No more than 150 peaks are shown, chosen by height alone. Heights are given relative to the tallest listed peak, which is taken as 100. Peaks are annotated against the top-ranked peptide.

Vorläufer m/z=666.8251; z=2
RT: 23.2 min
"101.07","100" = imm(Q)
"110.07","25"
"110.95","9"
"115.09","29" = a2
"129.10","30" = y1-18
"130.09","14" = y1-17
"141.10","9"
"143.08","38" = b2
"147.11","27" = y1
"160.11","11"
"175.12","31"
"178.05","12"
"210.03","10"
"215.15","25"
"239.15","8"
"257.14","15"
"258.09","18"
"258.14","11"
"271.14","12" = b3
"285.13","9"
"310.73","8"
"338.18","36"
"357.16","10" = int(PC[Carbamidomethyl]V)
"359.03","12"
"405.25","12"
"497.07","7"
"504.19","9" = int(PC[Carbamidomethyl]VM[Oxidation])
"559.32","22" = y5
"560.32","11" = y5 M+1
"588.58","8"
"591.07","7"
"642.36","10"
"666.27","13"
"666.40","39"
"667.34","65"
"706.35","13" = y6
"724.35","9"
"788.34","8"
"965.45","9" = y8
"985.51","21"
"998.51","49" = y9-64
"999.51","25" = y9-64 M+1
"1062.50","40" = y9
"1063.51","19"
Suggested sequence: AAQPC[Carbamidomethyl]VM[Oxidation]GNIQK (high, 99%)
Mods: carbamidomethylation on C5 and oxidation on M7
Precursor mass error: +2.3 ppm
Backbone bonds with an ion: 6 of 11
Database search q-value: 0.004
Source protein: Sperm-associated antigen 1 (SPAG1, Q07617)
Protein's organism: Homo sapiens
Observed mass: 1331.636 Da
Residues whose order the peaks leave open: C5-V6, G8-Q11

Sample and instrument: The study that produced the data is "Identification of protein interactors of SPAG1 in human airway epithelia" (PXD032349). Derived from Homo sapiens. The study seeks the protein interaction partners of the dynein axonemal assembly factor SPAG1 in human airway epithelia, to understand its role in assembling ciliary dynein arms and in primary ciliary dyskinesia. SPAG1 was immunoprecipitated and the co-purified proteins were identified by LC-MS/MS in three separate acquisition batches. Digest: trypsin. Run on Q Exactive HF, fragmented with HCD.